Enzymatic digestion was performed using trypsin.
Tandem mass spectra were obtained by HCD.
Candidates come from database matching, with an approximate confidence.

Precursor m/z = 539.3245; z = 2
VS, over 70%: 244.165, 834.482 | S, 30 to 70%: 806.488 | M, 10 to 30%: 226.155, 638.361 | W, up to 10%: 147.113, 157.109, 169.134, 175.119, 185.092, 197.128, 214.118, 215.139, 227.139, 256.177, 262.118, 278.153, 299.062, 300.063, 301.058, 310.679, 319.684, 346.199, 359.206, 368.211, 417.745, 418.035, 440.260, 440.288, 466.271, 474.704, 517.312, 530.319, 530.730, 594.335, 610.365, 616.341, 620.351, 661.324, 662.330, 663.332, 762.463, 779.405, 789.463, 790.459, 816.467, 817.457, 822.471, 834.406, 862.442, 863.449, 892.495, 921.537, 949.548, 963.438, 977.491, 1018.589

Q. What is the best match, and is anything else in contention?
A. RVPSPTPVPK, confident

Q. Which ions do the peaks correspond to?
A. {"147.113": "y(1)", "244.165": "y(2)", "440.288": "y(4)", "822.471": "y(8)", "921.537": "y(9)", "256.177": "b(2)", "440.260": "b(4)", "638.361": "b(6)", "319.684": "b(6)++", "368.211": "b(7)++", "834.482": "b(8)", "417.745": "b(8)++", "466.271": "b(9)++", "226.155": "y(2)-H2O", "227.139": "y(2)-NH3", "620.351": "b(6)-H2O", "310.679": "b(6)-H2O++", "359.206": "b(7)-H2O++", "816.467": "b(8)-H2O", "817.457": "b(8)-NH3", "610.365": "a(6)", "806.488": "a(8)", "530.319": "parent-H2O++", "169.134": "internal VP-CO", "185.092": "internal PS", "197.128": "internal VP"}

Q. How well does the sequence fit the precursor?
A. Error +0.2 ppm vs. calculated m/z 539.3244.

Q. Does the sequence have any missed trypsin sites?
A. 1, after R1.

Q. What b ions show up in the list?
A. b2, b4, b6, b7, b8 and b9.

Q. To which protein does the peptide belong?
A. Serine/arginine repetitive matrix protein 2 (Srrm2, Q8BTI8), residues 2532 to 2541.